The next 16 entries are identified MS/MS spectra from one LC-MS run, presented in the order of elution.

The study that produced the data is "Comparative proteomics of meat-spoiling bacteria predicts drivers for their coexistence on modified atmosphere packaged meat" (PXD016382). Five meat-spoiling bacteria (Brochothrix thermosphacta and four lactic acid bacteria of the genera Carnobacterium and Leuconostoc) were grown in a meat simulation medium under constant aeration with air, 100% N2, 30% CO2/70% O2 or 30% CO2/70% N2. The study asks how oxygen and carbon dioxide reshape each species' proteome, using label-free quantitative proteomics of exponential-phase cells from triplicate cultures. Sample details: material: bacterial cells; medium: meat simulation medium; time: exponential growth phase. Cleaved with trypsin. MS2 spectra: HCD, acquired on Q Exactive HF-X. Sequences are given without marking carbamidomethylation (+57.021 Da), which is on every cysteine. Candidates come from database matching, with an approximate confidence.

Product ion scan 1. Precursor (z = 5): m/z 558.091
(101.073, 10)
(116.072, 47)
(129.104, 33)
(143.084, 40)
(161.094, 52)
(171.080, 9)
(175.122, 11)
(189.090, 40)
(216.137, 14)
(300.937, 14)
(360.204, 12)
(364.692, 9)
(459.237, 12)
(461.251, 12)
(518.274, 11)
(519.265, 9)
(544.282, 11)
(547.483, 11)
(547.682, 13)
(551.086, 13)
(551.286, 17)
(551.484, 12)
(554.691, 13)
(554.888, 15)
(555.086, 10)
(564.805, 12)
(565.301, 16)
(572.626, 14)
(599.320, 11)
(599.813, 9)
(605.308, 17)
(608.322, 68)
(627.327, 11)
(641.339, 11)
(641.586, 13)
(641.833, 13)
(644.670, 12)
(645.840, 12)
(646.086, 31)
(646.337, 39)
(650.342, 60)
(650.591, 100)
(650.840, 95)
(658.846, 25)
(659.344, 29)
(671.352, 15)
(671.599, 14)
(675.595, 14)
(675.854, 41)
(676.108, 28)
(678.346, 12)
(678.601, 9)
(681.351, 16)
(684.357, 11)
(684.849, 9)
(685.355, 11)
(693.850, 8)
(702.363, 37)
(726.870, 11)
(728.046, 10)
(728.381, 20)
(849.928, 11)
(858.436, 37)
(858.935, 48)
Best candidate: STNRPATQSKPSQSTSARPAQSGTANR
Estimated confidence: very strong
Not ruled out: none
Formula: C110H188N42O43; Explained intensity: 43%
Peaks accounted for:
y12^2: 608.322
a2: 161.094
y17^2 iso1: 858.935
b2: 189.090
y14^2: 702.363
y17^2: 858.436
y13^2 iso1: 659.344
y13^2: 658.846
b7: 728.381
y6: 605.308
prec-NH3^5 iso1: 554.888
y17^3: 572.626
prec-NH3^5: 554.691
b4: 459.237
y11^2: 564.805
y3: 360.204
y4: 461.251
y12-H2O^2: 599.320
b20^3: 685.355
y17-NH3^2: 849.928
y1: 175.122
b6: 627.327
y5: 518.274
b14-H2O^2: 726.870
b21^3: 728.046
Q immonium: 101.073
prec-NH3^5 iso2: 555.086
b7^2: 364.692
y12-NH3^2: 599.813
b2-H2O: 171.080
y14-NH3^2: 693.850

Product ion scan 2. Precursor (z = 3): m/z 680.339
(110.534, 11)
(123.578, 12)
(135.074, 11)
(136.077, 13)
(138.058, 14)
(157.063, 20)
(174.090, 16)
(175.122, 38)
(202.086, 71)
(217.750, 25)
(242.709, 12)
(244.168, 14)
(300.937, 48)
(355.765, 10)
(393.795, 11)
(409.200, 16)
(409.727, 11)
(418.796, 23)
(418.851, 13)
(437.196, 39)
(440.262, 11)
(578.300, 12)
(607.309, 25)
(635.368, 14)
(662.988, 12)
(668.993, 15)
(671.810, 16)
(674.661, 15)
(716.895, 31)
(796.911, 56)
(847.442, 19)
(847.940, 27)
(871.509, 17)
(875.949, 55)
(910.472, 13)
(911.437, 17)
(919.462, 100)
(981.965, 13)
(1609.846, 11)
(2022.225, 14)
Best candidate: SNSGTCYNQRPIVSKGDR
Estimated confidence: strong
Not ruled out: none
Formula: C82H135N29O30S; Explained intensity: 53%
Peaks accounted for:
y16^2: 919.462
b2: 202.086
y13^2: 796.911
y15^2: 875.949
y1: 175.122
y12^2: 716.895
y14^2 iso1: 847.940
y14^2: 847.442
y8: 871.509
y3^2: 174.090
prec-NH3^3: 674.661
y11^2: 635.368
y16-H2O^2: 910.472
Y immonium: 136.077

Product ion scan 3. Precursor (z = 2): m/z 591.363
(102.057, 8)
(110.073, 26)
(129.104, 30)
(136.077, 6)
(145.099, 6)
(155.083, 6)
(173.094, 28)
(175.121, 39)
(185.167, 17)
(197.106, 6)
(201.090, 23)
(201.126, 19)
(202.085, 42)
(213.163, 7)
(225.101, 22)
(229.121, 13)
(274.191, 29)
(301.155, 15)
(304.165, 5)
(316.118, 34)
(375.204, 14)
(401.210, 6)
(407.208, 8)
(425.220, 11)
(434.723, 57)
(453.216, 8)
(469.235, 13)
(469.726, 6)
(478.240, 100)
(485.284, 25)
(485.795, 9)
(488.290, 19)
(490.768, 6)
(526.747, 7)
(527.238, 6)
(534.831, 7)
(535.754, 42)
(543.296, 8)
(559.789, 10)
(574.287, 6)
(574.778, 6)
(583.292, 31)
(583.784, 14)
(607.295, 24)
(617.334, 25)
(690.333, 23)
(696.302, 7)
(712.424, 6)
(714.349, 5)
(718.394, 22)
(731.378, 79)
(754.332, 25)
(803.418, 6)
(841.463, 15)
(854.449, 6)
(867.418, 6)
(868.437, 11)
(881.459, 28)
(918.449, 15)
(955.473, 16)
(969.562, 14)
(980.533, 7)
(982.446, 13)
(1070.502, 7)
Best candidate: IVKENNPIVR
Estimated confidence: strong
Not ruled out: none
Formula: C52H92N16O15; Explained intensity: 14%
Peaks accounted for:
y1: 175.121
y2: 274.191
y8^2: 485.284
a2: 185.167
y7: 841.463
y8: 969.562
E immonium: 102.057
b2: 213.163
y6: 712.424
Another precursor seems to contribute: AEDIM(ox)AM(ox)DVR, charge 2, m/z 591.77; its peaks: b2 201.090, b3 316.118, y5 607.295, y6 754.332, y7 867.418, y8 982.446

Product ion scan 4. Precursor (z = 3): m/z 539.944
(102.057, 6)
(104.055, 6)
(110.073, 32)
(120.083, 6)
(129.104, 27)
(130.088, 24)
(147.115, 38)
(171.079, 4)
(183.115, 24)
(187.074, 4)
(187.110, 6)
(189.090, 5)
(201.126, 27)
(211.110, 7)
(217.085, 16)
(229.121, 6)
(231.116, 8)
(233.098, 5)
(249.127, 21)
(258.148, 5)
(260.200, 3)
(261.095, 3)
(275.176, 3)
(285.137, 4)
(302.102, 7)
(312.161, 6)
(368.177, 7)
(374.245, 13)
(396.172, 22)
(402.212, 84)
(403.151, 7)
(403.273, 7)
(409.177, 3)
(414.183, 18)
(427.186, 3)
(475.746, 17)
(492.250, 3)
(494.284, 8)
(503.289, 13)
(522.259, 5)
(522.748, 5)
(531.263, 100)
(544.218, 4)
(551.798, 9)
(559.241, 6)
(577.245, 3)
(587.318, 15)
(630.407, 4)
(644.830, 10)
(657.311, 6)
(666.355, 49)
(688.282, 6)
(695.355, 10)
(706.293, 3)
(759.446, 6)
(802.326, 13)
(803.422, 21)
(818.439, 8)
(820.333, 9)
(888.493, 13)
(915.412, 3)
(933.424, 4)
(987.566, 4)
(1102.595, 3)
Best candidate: EVTDADVEENIKQK
Estimated confidence: very strong
Not ruled out: none
Formula: C67H112N18O28; Explained intensity: 31%
Peaks accounted for:
y1: 147.115
y1-H2O: 129.104
a2: 201.126
y1-NH3: 130.088
y10^2: 587.318
y7: 888.493
y12^2: 695.355
y11^2: 644.830
y9^2: 551.798
y8^2: 494.284
internal DAD: 302.102
b2-H2O: 211.110
internal TDAD: 403.151
y3: 403.273
b2: 229.121
a1: 102.057
b3-H2O: 312.161
y6: 759.446
y2-NH3: 258.148
y8: 987.566
y5: 630.407
b4-H2O: 427.186
y9: 1102.595
y2: 275.176
Another precursor seems to contribute: EFHYEGGIK, charge 2, m/z 540.27; its peaks: y2 260.200, y4 374.245, b3 414.183, y5 503.289, b4 577.245, y6 666.355, b5 706.293, y7 803.422, b7 820.333, b8 933.424

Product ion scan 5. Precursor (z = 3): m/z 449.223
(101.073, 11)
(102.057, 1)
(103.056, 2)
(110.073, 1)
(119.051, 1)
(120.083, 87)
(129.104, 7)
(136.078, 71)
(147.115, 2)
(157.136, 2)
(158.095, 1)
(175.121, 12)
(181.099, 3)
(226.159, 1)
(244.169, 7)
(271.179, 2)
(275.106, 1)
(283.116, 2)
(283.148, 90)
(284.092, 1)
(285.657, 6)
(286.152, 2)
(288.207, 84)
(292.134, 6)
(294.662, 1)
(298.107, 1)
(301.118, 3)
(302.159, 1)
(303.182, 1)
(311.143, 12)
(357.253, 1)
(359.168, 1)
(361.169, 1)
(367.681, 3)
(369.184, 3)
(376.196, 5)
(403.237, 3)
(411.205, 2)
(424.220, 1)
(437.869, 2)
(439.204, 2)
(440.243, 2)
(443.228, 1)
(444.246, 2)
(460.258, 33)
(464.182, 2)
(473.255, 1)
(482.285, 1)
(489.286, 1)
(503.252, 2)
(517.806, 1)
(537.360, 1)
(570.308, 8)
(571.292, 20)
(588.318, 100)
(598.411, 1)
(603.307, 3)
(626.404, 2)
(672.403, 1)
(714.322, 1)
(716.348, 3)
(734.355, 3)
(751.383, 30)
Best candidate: NPEASLMYHQR
Estimated confidence: strong
Not ruled out: none
Formula: C57H88N18O18S; Explained intensity: 18%
Peaks accounted for:
Y immonium: 136.078
y1: 175.121
Q immonium: 101.073
y5^2: 367.681
y5: 734.355
y4: 603.307
y2-NH3: 286.152
y10^3: 411.205
y3: 440.243
y8^2: 503.252
y1-NH3: 158.095
y4^2: 302.159
y5-NH3^2: 359.168
y2: 303.182
y6^2: 424.220
H immonium: 110.073
E immonium: 102.057
Another precursor seems to contribute: FYQGDIR, charge 2, m/z 449.73; its peaks: y2 288.207, b2 311.143, y3 403.237, b3 439.204, y4 460.258, y5 588.318, y6 751.383

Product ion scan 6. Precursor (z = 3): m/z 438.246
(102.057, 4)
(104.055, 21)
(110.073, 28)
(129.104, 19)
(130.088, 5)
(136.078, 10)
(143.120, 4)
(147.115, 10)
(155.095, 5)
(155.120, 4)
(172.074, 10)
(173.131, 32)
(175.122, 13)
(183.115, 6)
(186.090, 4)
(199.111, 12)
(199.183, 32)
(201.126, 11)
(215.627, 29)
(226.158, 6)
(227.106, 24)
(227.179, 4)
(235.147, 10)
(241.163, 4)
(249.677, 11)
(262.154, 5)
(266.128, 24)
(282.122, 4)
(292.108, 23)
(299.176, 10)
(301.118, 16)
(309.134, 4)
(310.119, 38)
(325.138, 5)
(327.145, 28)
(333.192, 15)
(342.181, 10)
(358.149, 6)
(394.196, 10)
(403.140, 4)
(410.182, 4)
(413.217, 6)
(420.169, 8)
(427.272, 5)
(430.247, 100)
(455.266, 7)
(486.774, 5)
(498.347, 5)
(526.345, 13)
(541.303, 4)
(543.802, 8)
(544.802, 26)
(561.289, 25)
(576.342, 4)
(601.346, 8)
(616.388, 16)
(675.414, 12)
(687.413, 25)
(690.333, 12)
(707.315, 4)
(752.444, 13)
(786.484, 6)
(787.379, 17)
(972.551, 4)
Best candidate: VKNAIPEMPASR
Estimated confidence: very strong
Not ruled out: none
Formula: C56H97N17O17S; Explained intensity: 34%
Peaks accounted for:
y4: 430.247
y4^2: 215.627
y5: 561.289
M immonium: 104.055
y3: 333.192
y1: 175.122
b5: 526.345
b7: 752.444
y6: 690.333
internal NAI: 299.176
y7^2: 394.196
internal PEM: 358.149
y4-NH3: 413.217
internal KNAI: 427.272
y2: 262.154
a5: 498.347
E immonium: 102.057

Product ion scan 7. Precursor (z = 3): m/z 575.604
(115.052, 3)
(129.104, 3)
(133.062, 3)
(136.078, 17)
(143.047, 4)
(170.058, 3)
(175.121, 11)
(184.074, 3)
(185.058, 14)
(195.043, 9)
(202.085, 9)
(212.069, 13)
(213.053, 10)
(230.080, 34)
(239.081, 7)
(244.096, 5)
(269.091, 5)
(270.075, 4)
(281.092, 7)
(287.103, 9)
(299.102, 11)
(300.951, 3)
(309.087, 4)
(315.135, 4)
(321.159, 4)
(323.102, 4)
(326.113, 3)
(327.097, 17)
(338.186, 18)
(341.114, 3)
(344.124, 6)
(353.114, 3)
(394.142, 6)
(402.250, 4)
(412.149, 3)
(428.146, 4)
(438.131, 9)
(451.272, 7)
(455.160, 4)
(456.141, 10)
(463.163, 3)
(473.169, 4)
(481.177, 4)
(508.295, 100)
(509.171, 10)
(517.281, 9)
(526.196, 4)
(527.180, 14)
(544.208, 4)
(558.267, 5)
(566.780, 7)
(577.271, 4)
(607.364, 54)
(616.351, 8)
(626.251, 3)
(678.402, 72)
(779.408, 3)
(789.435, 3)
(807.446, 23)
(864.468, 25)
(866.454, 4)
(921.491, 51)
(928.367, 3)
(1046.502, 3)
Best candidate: NNHGTDGYSYVDLNR
Estimated confidence: strong
Not ruled out: none
Formula: C72H105N23O27; Explained intensity: 10%
Peaks accounted for:
Y immonium: 136.078
b2-NH3: 212.069
y1: 175.121
y4: 517.281
y5: 616.351
y3: 402.250
y7: 866.454
y6: 779.408
b9-H2O: 928.367
Another precursor seems to contribute: DNGGEAVGLYR, charge 2, m/z 575.79; its peaks: b2 230.080, b3 287.103, y2 338.186, b4 344.124, y3 451.272, b5 473.169, y4 508.295, b6 544.208, y5 607.364, y6 678.402, y7 807.446, y8 864.468, y9 921.491

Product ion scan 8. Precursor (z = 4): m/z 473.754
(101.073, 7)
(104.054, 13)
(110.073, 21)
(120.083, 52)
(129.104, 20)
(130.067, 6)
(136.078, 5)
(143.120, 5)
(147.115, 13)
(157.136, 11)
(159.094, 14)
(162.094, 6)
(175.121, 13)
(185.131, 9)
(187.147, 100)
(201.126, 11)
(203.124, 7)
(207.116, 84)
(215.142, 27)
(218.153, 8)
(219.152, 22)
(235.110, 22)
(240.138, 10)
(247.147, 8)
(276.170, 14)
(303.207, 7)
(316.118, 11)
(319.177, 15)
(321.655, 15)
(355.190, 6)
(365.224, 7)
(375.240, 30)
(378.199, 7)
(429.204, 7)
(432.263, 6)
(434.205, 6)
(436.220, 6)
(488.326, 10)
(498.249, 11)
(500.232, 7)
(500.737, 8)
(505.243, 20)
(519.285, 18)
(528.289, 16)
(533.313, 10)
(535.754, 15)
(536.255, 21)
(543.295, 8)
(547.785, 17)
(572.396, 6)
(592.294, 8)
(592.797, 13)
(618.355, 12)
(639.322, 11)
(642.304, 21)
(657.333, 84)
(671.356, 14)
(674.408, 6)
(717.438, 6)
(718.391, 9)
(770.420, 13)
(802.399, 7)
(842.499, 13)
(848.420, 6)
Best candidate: EKIEDNPSHPAWLVTR
Estimated confidence: strong
Not ruled out: none
Formula: C84H130N24O26; Explained intensity: 13%
Peaks accounted for:
y3: 375.240
H immonium: 110.073
y2: 276.170
W immonium: 159.094
y1: 175.121
y7: 842.499
b2-H2O: 240.138
y4: 488.326
y5: 674.408
Another precursor seems to contribute: SFLAEDIHADGSR, charge 3, m/z 473.24; its peaks: b2 235.110, y3 319.177, y4 434.205, y5 505.243, y6 642.304

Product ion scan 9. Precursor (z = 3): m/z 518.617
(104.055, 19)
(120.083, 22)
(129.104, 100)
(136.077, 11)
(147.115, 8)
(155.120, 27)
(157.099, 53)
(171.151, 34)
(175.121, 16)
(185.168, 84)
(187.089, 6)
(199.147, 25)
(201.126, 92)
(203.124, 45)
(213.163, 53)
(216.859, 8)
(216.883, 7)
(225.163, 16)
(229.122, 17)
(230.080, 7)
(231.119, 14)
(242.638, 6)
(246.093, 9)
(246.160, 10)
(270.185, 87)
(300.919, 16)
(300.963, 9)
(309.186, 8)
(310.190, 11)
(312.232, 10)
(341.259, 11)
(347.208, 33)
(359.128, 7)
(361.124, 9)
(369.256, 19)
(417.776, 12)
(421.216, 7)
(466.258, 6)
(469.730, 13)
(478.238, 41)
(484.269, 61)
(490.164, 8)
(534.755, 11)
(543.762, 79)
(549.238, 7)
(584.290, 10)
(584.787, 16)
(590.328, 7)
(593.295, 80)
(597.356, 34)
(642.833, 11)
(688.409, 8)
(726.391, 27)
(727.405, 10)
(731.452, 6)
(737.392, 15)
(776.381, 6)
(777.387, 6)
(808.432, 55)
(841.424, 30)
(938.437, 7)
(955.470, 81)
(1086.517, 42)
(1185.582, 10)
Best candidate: GVLVVMNDEIHTAR
Estimated confidence: very strong
Not ruled out: none
Formula: C66H112N20O21S; Explained intensity: 75%
Peaks accounted for:
a2: 129.104
b3: 270.185
internal VL-CO: 185.168
y8: 955.470
y10^2: 593.295
y9^2: 543.762
y4: 484.269
b2: 157.099
internal VL: 213.163
internal VM-CO: 203.124
y9: 1086.517
y8^2: 478.238
y5: 597.356
internal VV-CO: 171.151
y3: 347.208
y7: 841.424
y6: 726.391
internal VV: 199.147
M immonium: 104.055
b4: 369.256
y10-NH3^2: 584.787
y1: 175.121
internal VM: 231.119
y8-NH3^2: 469.730
a4: 341.259
y9-H2O^2: 534.755
y11^2: 642.833
y2: 246.160
internal VLV: 312.232
y10: 1185.582
y10-H2O^2: 584.290
internal MND: 361.124
internal MN: 246.093
internal MNDE: 490.164
y8-NH3: 938.437
internal ND: 230.080
y7^2: 421.216
y4-H2O: 466.258
y4^2: 242.638

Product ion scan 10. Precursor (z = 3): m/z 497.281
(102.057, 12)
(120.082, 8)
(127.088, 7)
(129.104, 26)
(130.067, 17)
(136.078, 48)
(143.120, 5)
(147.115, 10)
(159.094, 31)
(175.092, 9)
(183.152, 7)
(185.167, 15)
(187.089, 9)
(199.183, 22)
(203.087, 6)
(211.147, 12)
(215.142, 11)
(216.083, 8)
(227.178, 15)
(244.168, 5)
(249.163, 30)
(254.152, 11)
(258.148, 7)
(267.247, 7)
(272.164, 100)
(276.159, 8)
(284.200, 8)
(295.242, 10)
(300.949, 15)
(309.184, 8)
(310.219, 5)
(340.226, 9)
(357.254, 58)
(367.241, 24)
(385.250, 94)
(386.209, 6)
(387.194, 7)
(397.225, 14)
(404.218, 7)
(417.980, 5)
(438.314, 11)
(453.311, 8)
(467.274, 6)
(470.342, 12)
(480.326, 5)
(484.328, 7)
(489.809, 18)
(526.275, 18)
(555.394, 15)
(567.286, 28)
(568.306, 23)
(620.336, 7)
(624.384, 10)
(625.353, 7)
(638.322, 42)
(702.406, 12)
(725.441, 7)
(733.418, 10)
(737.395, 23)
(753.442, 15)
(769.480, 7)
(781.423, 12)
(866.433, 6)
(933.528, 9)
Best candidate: KVPIWEVAYQEK
Estimated confidence: very strong
Not ruled out: none
Formula: C71H108N16O19; Explained intensity: 34%
Peaks accounted for:
Y immonium: 136.078
y5: 638.322
W immonium: 159.094
y4: 567.286
y1-H2O: 129.104
y6: 737.395
internal PIWE: 526.275
y2-NH3^2: 130.067
b6: 753.442
b2-NH3: 211.147
E immonium: 102.057
b4: 438.314
y1: 147.115
b5: 624.384
y2: 276.159
y3-NH3: 387.194
a6: 725.441
y2-H2O: 258.148
y3: 404.218
y3-H2O: 386.209
y7: 866.433
internal VPI: 310.219

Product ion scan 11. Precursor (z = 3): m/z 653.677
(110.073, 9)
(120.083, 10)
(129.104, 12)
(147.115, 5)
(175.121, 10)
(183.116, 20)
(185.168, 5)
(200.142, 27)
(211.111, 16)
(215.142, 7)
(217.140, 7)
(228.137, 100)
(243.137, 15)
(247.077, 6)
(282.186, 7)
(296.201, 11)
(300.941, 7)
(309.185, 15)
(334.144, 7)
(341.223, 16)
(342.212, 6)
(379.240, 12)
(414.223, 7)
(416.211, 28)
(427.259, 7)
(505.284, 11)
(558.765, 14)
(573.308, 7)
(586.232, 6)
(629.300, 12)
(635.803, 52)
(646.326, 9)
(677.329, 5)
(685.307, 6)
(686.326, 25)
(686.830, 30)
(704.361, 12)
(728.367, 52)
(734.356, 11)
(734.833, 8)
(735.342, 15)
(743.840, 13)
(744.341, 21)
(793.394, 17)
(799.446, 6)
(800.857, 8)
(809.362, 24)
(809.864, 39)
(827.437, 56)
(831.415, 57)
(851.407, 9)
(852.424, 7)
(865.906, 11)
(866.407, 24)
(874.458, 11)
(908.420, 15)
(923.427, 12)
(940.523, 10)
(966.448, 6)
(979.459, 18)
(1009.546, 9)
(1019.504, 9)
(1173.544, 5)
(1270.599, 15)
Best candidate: RIDDEVVISTPGGDMQVK
Estimated confidence: very strong
Not ruled out: none
Formula: C82H139N23O30S; Explained intensity: 29%
Peaks accounted for:
y8: 831.415
b7: 827.437
b6: 728.367
y8^2: 416.211
b15^2: 793.394
y1-H2O: 129.104
b5: 629.300
y7: 734.356
y4: 505.284
b8: 940.523
b9-H2O: 1009.546
y10: 1019.504
b7^2: 414.223
a7: 799.446
y1: 147.115

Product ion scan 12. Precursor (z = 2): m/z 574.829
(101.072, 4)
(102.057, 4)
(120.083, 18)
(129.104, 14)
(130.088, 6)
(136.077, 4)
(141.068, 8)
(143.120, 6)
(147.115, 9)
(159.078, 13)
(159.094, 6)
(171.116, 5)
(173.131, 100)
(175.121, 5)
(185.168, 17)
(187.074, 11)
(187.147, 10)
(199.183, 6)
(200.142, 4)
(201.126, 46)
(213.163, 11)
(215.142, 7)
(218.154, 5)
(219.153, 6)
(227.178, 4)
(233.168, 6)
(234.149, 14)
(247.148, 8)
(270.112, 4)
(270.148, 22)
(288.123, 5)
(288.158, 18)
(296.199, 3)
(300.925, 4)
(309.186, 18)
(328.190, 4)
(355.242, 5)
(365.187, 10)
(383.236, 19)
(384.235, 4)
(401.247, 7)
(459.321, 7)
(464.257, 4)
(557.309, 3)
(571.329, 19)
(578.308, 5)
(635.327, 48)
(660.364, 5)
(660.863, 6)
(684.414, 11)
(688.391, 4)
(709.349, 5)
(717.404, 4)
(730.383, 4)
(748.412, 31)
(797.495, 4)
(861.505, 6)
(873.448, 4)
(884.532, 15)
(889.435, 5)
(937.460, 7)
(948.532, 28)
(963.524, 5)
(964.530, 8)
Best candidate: SISLLGNVM(ox)AK
Estimated confidence: very strong
Not ruled out: none
Formula: C49H89N13O16S; Explained intensity: 63%
Peaks accounted for:
a2: 173.131
y6: 635.327
b2: 201.126
y7: 748.412
y9: 948.532
b3-H2O: 270.148
b4-H2O: 383.236
y6-CH4SO: 571.329
b3: 288.158
y9-CH4SO: 884.532
y1-H2O: 129.104
y7-CH4SO: 684.414
y3: 365.187
y1: 147.115
b4: 401.247
y8: 861.505
y1-NH3: 130.088
internal LG-CO: 143.120
internal LL-CO: 199.183
y5: 578.308
internal LG: 171.116
y2: 218.154
y4: 464.257
y2-H2O: 200.142
y8-CH4SO: 797.495
internal LL: 227.178

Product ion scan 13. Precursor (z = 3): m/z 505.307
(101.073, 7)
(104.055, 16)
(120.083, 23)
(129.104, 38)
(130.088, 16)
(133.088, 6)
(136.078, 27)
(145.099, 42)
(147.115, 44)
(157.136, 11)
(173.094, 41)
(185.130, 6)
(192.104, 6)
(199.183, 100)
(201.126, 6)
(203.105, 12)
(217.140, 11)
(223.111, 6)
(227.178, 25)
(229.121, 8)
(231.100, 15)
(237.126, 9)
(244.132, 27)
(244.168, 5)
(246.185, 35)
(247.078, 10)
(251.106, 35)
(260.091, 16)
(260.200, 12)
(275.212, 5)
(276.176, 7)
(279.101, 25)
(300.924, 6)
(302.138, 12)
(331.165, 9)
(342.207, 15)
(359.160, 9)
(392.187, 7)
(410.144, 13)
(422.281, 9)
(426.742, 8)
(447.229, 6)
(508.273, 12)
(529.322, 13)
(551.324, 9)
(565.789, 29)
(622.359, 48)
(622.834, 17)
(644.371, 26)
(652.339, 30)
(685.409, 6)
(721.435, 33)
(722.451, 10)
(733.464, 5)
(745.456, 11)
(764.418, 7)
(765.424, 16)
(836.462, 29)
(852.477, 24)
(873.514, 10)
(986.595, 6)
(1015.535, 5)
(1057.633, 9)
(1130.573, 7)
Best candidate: LITEALDEKGALLK
Estimated confidence: strong
Not ruled out: none
Formula: C68H120N16O22; Explained intensity: 28%
Peaks accounted for:
a2: 199.183
y1: 147.115
y1-H2O: 129.104
y12^2: 644.371
b2: 227.178
y1-NH3: 130.088
y10^2: 529.322
y2: 260.200
internal TEA: 302.138
y8: 873.514
y10: 1057.633
y9: 986.595

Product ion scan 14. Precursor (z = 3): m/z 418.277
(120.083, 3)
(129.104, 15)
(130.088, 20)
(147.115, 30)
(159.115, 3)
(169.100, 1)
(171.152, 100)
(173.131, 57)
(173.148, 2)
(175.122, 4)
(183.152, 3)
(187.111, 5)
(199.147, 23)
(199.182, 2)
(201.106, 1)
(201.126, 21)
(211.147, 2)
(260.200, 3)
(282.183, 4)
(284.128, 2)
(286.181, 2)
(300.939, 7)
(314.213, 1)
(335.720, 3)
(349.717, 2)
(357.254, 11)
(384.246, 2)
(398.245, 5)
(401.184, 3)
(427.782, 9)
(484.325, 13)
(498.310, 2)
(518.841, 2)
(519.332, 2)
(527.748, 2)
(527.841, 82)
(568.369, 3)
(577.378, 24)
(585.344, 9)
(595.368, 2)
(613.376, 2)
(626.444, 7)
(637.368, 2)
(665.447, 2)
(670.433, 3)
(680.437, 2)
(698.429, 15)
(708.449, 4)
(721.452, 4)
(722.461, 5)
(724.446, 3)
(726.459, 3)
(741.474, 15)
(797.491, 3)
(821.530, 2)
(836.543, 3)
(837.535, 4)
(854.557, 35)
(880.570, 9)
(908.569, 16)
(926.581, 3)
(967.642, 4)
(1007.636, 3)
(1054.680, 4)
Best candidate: VVSLLDRLPLK
Estimated confidence: very strong
Not ruled out: none
Formula: C58H105N15O15; Explained intensity: 80%
Peaks accounted for:
a2: 171.152
y9^2: 527.841
internal SL-CO: 173.131
y7: 854.557
y1: 147.115
y10^2: 577.378
b2: 199.147
internal SL: 201.126
y1-NH3: 130.088
y6: 741.474
y1-H2O: 129.104
y8^2: 484.325
y3: 357.254
y7^2: 427.782
y5: 626.444
internal VS: 187.111
y9: 1054.680
y7-NH3: 837.535
y8: 967.642
internal LP-CO: 183.152
internal VS-CO: 159.115
y2: 260.200
y6-NH3: 724.446
y10-H2O^2: 568.369
y7-H2O: 836.543
y9-NH3^2: 519.332
internal LP: 211.147
y9-H2O^2: 518.841
b3: 286.181
internal LLDR: 498.310
internal VS-H2O: 169.100
internal SLL: 314.213

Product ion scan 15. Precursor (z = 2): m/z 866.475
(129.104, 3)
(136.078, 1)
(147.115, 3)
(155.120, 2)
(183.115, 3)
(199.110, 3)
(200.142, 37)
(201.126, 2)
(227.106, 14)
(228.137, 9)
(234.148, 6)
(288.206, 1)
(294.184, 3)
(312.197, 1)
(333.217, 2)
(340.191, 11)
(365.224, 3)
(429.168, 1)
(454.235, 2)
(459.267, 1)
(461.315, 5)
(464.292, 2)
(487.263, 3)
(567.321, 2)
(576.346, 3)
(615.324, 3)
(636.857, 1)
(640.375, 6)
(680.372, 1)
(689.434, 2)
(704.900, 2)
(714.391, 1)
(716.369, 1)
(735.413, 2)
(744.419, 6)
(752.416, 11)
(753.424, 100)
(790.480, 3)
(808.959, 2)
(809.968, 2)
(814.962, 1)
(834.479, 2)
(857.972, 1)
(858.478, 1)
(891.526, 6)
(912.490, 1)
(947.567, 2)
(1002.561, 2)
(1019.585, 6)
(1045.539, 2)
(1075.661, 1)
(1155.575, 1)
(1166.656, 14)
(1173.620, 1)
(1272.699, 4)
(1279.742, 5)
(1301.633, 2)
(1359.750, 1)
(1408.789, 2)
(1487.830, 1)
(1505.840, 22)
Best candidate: DLPDSEKLDAAIVAFK
Estimated confidence: strong
Not ruled out: none
Formula: C78H126N18O26; Explained intensity: 10%
Peaks accounted for:
y14^2: 752.416
y1-H2O: 129.104
y1: 147.115
y2: 294.184
y3: 365.224
a2: 201.126
y15^2: 808.959
y4: 464.292
y9: 947.567
y8: 834.479
y10: 1075.661
b11: 1155.575
Another precursor seems to contribute: NIPEIFQTTIDKVSK, charge 2, m/z 866.99; its peaks: b2 228.137, y2 234.148, y3 333.217, b4 454.235, y4 461.315, b5 567.321, y5 576.346, b6 714.391, y7 790.480, y8 891.526, y9 1019.585, y10 1166.656, y11 1279.742, y12 1408.789, y13 1505.840

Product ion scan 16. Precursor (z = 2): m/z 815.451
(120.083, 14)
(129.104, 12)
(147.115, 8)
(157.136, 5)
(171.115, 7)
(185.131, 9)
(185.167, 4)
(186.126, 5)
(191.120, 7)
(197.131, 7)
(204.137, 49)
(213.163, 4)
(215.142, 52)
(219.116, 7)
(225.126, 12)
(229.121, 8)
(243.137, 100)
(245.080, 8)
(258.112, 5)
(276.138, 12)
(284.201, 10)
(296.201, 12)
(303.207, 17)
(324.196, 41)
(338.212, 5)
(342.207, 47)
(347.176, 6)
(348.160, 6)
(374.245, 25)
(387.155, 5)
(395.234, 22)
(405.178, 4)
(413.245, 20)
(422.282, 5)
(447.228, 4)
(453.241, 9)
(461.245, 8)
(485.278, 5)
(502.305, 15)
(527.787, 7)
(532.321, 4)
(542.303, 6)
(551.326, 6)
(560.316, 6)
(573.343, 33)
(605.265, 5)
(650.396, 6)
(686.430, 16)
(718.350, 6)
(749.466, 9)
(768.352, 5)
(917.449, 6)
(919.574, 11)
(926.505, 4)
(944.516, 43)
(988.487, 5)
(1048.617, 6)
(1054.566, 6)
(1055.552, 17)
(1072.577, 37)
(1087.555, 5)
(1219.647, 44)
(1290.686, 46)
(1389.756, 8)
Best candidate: (pyro)-QLLDEEGIVVEFKK
Estimated confidence: strong
Not ruled out: none
Formula: C75H120N16O24; Explained intensity: 12%
Peaks accounted for:
F immonium: 120.083
b2: 225.126
y1-H2O: 129.104
y8: 919.574
b4: 453.241
y6: 749.466
y1: 147.115
a2: 197.131
y5: 650.396
y4: 551.326
y9: 1048.617
y3: 422.282
b3: 338.212
b7: 768.352